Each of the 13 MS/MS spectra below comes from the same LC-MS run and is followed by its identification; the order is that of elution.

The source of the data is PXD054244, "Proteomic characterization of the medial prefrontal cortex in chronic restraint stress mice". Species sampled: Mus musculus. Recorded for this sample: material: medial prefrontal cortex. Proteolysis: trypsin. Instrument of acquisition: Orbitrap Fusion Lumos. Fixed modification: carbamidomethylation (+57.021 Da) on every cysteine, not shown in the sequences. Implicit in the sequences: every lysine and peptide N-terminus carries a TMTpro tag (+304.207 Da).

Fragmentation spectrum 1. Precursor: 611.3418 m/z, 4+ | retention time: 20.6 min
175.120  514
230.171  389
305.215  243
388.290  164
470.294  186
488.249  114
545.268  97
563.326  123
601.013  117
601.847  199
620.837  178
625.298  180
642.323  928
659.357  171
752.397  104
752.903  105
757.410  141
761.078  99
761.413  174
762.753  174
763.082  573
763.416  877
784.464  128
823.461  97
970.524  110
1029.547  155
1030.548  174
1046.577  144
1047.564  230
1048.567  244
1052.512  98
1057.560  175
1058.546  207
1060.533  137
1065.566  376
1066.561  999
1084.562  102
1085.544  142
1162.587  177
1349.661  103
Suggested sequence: SKDADDQKPGPSER, probability 0.99
Modified residues: only the fixed ones
Chemical formula: C85[13C]21H175N23[15N]6O35
Theoretical neutral mass: 2441.3332 Da
Mass error: +2.0 ppm
Measured neutral mass: 2441.338 Da
Peaks accounted for: y1 = 175.120 | cleaved tag = 305.215 | b3++ = 470.294 | y4 = 488.249 | y5 = 545.268 | b5++ = 563.326 | b8+++ = 601.013 | y8++ = 601.847 | b6++ = 620.837 | y6-NH3 = 625.298 | y6 = 642.323 | y9++ = 659.357 | y11++ = 752.397 | y11++ M+1 = 752.903

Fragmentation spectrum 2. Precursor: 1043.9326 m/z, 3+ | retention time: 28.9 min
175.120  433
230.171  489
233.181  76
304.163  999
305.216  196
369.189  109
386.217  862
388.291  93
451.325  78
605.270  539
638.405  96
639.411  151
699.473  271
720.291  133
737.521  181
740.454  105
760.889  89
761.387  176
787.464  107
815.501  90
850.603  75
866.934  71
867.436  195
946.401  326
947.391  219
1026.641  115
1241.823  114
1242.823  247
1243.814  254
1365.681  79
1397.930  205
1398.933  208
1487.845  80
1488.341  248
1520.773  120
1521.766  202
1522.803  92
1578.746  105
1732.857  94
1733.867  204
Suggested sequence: KIKDPDAAKPEDWDER, probability 0.99
Modified residues: only the fixed ones
Chemical formula: C115[13C]28H229N27[15N]8O41
Theoretical neutral mass: 3128.7612 Da
Mass error: +4.7 ppm
Measured neutral mass: 3128.776 Da
Peaks accounted for: y1 = 175.120 | y2 = 304.163 | cleaved tag = 305.216 | y4 = 605.270 | b4++ = 699.473 | y5 = 720.291 | b1 = 737.521 | y10++ = 760.889 | int PDAAK = 787.464 | b2 = 850.603 | y12++ = 866.934 | y7 = 946.401 | b4 = 1397.930 | b4 M+1 = 1398.933 | y10 = 1520.773 | y10 M+1 = 1521.766 | y12 = 1732.857

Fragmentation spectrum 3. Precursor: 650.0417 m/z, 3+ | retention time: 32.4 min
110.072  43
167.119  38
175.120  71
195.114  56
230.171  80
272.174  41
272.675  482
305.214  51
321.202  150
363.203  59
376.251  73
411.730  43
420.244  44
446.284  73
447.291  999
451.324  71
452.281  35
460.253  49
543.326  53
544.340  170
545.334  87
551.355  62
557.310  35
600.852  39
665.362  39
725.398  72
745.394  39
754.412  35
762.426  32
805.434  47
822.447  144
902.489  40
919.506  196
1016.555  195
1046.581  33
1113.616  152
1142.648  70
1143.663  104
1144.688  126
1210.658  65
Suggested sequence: AAPPPPPPPPPPLGADR, probability 0.99
Modified residues: only the fixed ones
Chemical formula: C85[13C]7H143N21[15N]2O23
Theoretical neutral mass: 1947.0903 Da
Mass error: +6.7 ppm
Measured neutral mass: 1947.103 Da
Peaks accounted for: int PP-CO = 167.119 | y1 = 175.120 | int PP = 195.114 | cleaved tag = 305.214 | y7++ = 363.203 | b1 = 376.251 | y8++ = 411.730 | b2 = 447.291 | y9++ = 460.253 | b3 = 544.340 | y11++ = 557.310 | y7 = 725.398 | y8-NH3 = 805.434 | y8 = 822.447 | y9-NH3 = 902.489 | y9 = 919.506 | y10 = 1016.555 | y11 = 1113.616 | y12 = 1210.658

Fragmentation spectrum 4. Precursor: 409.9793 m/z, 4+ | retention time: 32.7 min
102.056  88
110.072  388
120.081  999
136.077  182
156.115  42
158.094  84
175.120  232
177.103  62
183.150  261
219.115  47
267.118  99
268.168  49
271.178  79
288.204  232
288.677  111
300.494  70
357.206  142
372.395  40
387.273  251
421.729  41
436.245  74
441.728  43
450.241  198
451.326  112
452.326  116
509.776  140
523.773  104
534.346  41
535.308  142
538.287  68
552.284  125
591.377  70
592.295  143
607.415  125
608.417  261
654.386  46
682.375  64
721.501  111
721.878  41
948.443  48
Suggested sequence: RDHEGFGFVLR, probability 0.99
Modified residues: only the fixed ones
Chemical formula: C68[13C]7H114N20[15N]2O19
Theoretical neutral mass: 1635.8806 Da
Mass error: +4.6 ppm
Measured neutral mass: 1635.888 Da
Peaks accounted for: Imm-E = 102.056 | Imm-H = 110.072 | Imm-F = 120.081 | y1-NH3 = 158.094 | y1 = 175.120 | y2-NH3 = 271.178 | y2 = 288.204 | b2++ = 288.677 | b5+++ = 300.494 | b3++ = 357.206 | y3 = 387.273 | b4++ = 421.729 | b5-NH3++ = 441.728 | b5++ = 450.241 | b6++ = 523.773 | y4 = 534.346 | b7++ = 552.284

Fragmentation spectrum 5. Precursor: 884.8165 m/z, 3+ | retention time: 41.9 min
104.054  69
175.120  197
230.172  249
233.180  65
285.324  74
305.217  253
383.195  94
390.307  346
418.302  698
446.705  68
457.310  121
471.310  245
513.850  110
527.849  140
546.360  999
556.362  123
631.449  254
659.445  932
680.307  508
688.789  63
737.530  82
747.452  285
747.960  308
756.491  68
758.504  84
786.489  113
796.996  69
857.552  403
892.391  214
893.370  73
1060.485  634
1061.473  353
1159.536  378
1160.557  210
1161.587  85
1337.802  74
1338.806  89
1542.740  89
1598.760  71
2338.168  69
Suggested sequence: KGFIGPGIDVPAPDMSTGER, probability 0.90
Modified residues: only the fixed ones
Chemical formula: C105[13C]14H192N26[15N]4O35S
Theoretical neutral mass: 2651.4238 Da
Mass error: +1.5 ppm
Measured neutral mass: 2651.428 Da
Peaks accounted for: Imm-M = 104.054 | y1 = 175.120 | cleaved tag = 305.217 | int PGID = 383.195 | y8++ = 446.705 | b3++ = 471.310 | b4++ = 527.849 | b5++ = 556.362 | y6 = 680.307 | b1 = 737.530 | b9++ = 747.452 | b9++ M+1 = 747.960 | b10++ = 796.996 | y8 = 892.391 | y10 = 1060.485 | y11 = 1159.536 | y16 = 1598.760

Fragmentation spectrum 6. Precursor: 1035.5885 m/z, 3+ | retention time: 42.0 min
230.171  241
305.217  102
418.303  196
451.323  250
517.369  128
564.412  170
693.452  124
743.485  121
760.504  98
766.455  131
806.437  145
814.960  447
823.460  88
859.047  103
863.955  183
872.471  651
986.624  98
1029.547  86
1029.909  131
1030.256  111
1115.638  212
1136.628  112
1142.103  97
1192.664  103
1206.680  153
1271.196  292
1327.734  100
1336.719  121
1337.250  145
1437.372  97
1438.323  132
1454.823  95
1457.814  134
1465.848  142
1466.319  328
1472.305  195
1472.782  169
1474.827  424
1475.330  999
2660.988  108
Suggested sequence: IVSRPEELREDDVGTGAGLLEIK, probability 0.90
Modified residues: only the fixed ones
Chemical formula: C123[13C]14H232N32[15N]4O44
Theoretical neutral mass: 3103.7374 Da
Mass error: +2.0 ppm
Measured neutral mass: 3103.744 Da
Peaks accounted for: cleaved tag = 305.217 | b1 = 418.303 | y1 = 451.323 | b2 = 517.369 | y2 = 564.412 | y3 = 693.452 | b4-NH3 = 743.485 | b4 = 760.504 | b11-NH3++ = 806.437 | b11++ = 814.960 | b12-NH3++ = 863.955 | b12++ = 872.471 | b6 = 986.624 | b16++ = 1029.547 | p-NH3+++ = 1029.909 | b7 = 1115.638 | b20++ = 1206.680 | b21++ = 1271.196 | b22++ = 1327.734

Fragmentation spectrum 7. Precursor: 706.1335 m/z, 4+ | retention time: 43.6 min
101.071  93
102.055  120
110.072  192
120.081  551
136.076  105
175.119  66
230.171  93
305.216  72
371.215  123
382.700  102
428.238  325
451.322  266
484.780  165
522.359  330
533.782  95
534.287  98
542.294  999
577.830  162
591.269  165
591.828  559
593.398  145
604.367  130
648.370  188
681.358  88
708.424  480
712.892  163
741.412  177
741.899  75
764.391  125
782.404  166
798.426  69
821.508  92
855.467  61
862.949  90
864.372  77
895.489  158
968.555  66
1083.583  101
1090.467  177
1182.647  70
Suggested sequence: LGEHNIDVLEGGEQFIDAEK, probability 0.98
Modified residues: only the fixed ones
Chemical formula: C112[13C]14H199N27[15N]4O41
Theoretical neutral mass: 2820.4791 Da
Mass error: +9.1 ppm
Measured neutral mass: 2820.505 Da
Peaks accounted for: Imm-Q = 101.071 | Imm-E = 102.055 | Imm-H = 110.072 | Imm-F = 120.081 | cleaved tag = 305.216 | b4++ = 371.215 | b5++ = 428.238 | y1 = 451.322 | b6++ = 484.780 | b7-NH3++ = 533.782 | b7-NH3++ M+1 = 534.287 | b7++ = 542.294 | y7++ = 577.830 | b8++ = 591.828 | b3 = 604.367 | b9++ = 648.370 | b10++ = 712.892 | b5 = 855.467 | b6 = 968.555 | b7 = 1083.583 | b8 = 1182.647

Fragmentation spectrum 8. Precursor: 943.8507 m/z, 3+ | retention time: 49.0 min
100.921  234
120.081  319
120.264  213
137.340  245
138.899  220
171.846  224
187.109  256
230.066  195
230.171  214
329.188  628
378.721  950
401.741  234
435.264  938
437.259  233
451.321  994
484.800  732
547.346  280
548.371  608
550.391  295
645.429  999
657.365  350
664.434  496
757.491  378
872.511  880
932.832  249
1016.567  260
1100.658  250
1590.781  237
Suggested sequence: IEPIDVEEGDSIVLPCNPPK, probability 0.90
Modified residues: only the fixed ones
Chemical formula: C113[13C]14H207N25[15N]4O40S
Theoretical neutral mass: 2828.5127 Da
Mass error: +6.2 ppm
Measured neutral mass: 2828.530 Da
Peaks accounted for: y1 = 451.321 | b2 = 547.346 | y2 = 548.371 | y3 = 645.429 | b4 = 757.491 | b5 = 872.511 | y6 = 1016.567

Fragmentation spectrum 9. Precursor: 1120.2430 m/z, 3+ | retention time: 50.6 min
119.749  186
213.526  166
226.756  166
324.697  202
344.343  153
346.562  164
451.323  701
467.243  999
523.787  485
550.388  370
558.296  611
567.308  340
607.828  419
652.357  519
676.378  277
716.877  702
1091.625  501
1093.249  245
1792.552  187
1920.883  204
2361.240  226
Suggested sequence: AYHEQLSVAEITNACFEPANQMVK, probability 0.90
Modified residues: only the fixed ones
Chemical formula: C135[13C]14H234N34[15N]4O45S2
Theoretical neutral mass: 3357.6983 Da
Mass error: +2.6 ppm
Measured neutral mass: 3357.707 Da
Peaks accounted for: y1 = 451.323 | b5++ = 467.243 | b6++ = 523.787 | y2 = 550.388 | b7-H2O++ = 558.296 | b7++ = 567.308 | b8-H2O++ = 607.828 | b9++ = 652.357 | b3 = 676.378 | b10++ = 716.877 | y7 = 1091.625

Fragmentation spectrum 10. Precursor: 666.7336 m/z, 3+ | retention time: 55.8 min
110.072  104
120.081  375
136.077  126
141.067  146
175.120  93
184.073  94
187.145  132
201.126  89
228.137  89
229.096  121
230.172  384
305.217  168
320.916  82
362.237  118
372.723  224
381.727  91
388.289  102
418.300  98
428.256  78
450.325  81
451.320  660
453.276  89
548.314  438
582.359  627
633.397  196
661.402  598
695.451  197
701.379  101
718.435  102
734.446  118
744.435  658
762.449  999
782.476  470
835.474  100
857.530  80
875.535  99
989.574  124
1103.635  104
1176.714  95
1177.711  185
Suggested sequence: GWLTINNISLMK, probability 0.99
Modified residues: only the fixed ones
Chemical formula: C79[13C]14H154N18[15N]4O23S
Theoretical neutral mass: 1997.1629 Da
Mass error: +8.0 ppm
Measured neutral mass: 1997.179 Da
Peaks accounted for: int IS = 201.126 | int IN = 228.137 | int NN = 229.096 | cleaved tag = 305.217 | b1 = 362.237 | y1 = 451.320 | b2 = 548.314 | y2 = 582.359 | a3 = 633.397 | b3 = 661.402 | y3 = 695.451 | b4-H2O = 744.435 | b4 = 762.449 | y4 = 782.476 | b5-H2O = 857.530 | b5 = 875.535 | b6 = 989.574 | b7 = 1103.635

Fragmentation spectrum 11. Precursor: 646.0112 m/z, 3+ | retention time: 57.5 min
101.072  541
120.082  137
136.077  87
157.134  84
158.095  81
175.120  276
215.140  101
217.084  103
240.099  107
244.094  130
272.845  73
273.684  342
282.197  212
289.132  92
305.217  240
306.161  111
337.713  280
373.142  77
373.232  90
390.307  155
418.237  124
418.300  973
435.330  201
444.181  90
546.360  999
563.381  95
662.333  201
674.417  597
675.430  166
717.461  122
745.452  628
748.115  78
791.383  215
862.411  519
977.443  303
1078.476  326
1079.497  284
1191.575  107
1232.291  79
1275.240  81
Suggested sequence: LQQALTDAENEIMR, probability 0.99
Modified residues: only the fixed ones
Chemical formula: C75[13C]7H139N21[15N]2O28S
Theoretical neutral mass: 1935.0056 Da
Mass error: +3.2 ppm
Measured neutral mass: 1935.012 Da
Peaks accounted for: Imm-Q = 101.072 | y1-NH3 = 158.095 | y1 = 175.120 | int LT = 215.140 | int TD = 217.084 | int EN = 244.094 | y2-NH3 = 289.132 | cleaved tag = 305.217 | y2 = 306.161 | a1 = 390.307 | b1 = 418.300 | b2 = 546.360 | y5 = 662.333 | b3 = 674.417 | a4 = 717.461 | b4 = 745.452 | y6 = 791.383 | y7 = 862.411 | y8 = 977.443 | y9 = 1078.476 | y10 = 1191.575

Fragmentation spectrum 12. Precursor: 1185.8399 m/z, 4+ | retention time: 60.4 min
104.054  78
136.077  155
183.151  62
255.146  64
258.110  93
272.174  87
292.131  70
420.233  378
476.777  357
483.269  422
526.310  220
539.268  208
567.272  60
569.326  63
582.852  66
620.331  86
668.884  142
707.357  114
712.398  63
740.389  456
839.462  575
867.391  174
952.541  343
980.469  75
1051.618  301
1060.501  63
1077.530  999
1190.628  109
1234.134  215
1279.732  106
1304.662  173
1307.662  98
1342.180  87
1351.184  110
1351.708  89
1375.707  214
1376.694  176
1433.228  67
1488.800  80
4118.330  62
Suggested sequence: TYGNVLVLDGVIQCTERDEFSYQEMIANLPLCSHPNPR, probability 0.99
Modified residues: only the fixed ones
Chemical formula: C200[13C]7H324N54[15N]2O65S3
Theoretical neutral mass: 4739.3107 Da
Mass error: +4.2 ppm
Measured neutral mass: 4739.330 Da
Peaks accounted for: Imm-M = 104.054 | Imm-Y = 136.077 | y2-NH3 = 255.146 | int QE = 258.110 | y2 = 272.174 | int YQ = 292.131 | y4 = 483.269 | y9++ = 539.268 | b2 = 569.326 | y5 = 620.331 | y6 = 707.357 | a4 = 712.398 | b4 = 740.389 | b5 = 839.462 | y7 = 867.391 | b6 = 952.541 | y8 = 980.469 | b7 = 1051.618 | y9-NH3 = 1060.501 | y9 = 1077.530 | y10 = 1190.628 | b19++ = 1234.134 | b9 = 1279.732 | y11 = 1304.662 | b20++ = 1307.662 | b21-H2O++ = 1342.180 | b21++ = 1351.184 | y12 = 1375.707 | y13 = 1488.800

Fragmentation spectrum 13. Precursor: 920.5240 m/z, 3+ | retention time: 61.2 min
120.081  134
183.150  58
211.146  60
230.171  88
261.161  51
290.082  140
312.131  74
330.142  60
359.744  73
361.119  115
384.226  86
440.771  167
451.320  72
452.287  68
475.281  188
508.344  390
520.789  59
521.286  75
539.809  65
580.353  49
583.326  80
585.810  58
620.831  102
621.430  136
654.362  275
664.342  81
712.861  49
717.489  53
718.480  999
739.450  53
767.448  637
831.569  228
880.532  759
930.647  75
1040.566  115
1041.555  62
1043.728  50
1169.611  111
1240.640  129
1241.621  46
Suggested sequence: FMALICEASGGGAFLVLPLGK, probability 0.99
Modified residues: only the fixed ones
Chemical formula: C115[13C]14H209N25[15N]4O32S2
Theoretical neutral mass: 2758.5411 Da
Mass error: +3.3 ppm
Measured neutral mass: 2758.550 Da
Peaks accounted for: Imm-F = 120.081 | int LP-CO = 183.150 | int LP = 211.146 | int FL = 261.161 | int CE = 290.082 | y4++ = 359.744 | int CEA = 361.119 | y1 = 451.320 | b1 = 452.287 | y2 = 508.344 | b2 = 583.326 | y3 = 621.430 | b3 = 654.362 | y4 = 718.480 | a4 = 739.450 | b4 = 767.448 | y5 = 831.569 | b5 = 880.532 | y6 = 930.647 | b6 = 1040.566 | y7 = 1043.728 | b7 = 1169.611 | b8 = 1240.640